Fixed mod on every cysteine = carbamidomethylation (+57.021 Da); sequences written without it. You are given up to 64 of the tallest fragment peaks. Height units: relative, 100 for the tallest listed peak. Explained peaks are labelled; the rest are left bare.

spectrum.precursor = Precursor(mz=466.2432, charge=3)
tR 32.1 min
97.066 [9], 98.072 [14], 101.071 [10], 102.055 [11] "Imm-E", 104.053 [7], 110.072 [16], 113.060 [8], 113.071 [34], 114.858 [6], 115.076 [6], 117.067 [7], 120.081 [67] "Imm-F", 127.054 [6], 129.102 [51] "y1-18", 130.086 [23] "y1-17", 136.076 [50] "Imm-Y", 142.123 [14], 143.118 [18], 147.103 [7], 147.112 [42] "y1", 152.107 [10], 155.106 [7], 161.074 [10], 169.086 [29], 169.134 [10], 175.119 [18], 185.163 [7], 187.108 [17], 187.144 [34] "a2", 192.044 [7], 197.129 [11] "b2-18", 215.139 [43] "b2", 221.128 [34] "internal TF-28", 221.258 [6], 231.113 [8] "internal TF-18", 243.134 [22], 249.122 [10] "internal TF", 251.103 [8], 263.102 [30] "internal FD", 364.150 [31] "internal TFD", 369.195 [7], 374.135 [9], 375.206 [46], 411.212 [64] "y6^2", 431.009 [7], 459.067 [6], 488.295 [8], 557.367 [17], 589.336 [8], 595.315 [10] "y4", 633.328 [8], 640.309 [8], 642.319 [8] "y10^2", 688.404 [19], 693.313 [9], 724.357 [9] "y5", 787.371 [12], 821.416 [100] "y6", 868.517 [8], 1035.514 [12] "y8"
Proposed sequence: LTFDVPEEYRK (0.99)
Precursor error: +3.1 ppm
Bonds covered: 7 of 10
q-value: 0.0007
Measured neutral mass: 1395.708 Da
Stretches of unproven order: D4-V5, E8-R10

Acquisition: The study's record names Anaerostipes caccae and Pseudoramibacter alactolyticus. Sample conditions: material: cells; time: mid-exponential phase. Digestion of the proteins employed trypsin. The instrument in this experiment was Q Exactive; ions were fragmented by HCD.